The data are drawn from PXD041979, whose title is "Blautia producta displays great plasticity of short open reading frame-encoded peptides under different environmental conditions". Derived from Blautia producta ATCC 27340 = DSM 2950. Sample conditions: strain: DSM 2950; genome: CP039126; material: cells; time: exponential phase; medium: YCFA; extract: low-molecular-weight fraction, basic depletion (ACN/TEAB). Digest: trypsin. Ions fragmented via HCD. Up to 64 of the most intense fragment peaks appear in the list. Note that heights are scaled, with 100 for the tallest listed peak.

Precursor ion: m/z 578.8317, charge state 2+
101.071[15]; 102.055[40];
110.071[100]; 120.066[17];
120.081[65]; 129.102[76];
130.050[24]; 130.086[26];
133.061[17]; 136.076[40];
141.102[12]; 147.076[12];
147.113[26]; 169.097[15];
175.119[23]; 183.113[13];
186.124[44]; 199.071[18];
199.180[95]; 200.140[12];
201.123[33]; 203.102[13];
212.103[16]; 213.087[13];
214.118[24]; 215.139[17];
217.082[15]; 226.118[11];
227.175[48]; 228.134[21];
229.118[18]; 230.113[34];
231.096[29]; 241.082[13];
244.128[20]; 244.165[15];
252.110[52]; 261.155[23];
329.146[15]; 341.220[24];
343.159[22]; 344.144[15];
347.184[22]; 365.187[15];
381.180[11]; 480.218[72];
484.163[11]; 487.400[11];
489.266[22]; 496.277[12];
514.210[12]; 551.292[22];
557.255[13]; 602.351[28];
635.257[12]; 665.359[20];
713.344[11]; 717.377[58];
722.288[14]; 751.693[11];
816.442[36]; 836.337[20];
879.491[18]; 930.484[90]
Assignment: LLNVDIDLNK [99%]
Mods: none
Monoisotopic mass: 1155.6499 Da
Explained intensity: 37%
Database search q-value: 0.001
Taxon: Blautia producta
Neutral mass: 1155.649 Da
Ion assignments:
y1: 147.11
y2: 261.16
y4: 489.27
y5: 602.35
y6: 717.38
y7: 816.44
y8: 930.48
b2: 227.18
b3: 341.22
y1-18: 129.10
y1-17: 130.09
y2-17: 244.13
b8-17: 879.49
a2: 199.18
int. NVD: 329.15
int. DLN: 343.16
int. DID: 344.14